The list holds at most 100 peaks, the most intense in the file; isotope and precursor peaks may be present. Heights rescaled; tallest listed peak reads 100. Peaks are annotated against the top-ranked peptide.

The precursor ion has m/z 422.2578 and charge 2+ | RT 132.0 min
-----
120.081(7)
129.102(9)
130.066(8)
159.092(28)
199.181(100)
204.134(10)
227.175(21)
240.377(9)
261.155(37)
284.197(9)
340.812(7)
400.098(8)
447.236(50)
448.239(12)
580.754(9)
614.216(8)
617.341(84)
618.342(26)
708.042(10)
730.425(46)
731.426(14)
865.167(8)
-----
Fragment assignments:
204.134: y2 +GK
261.155: y3 +G
447.236: y4 +W
617.341: y6 +GI
730.425: y7 +L
227.175: b2 +IL
284.197: b3 +G
129.102: y1-H2O
199.181: a2
159.092: imm W
448.239: y4 13C
618.342: y6 13C
731.426: y7 13C
Best candidate: ILGIWGGK
Probability: 0.99
Modified residues: none | Theoretical neutral mass: 842.5014 Da | Mass error: -0.4 ppm | Intensity explained: 86% | Cleavages seen: 6 of 7 | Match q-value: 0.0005

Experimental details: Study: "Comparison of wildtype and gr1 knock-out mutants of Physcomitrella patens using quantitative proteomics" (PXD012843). The analysed material came from Physcomitrium patens. The sample: material: protonema; treatment: low light; mixed genotypes: wild type background (plastid roGFP2 sensor line) and gr1 knockout. Protease for the digest: trypsin. Tandem mass spectra were obtained on Q Exactive by means of HCD fragmentation.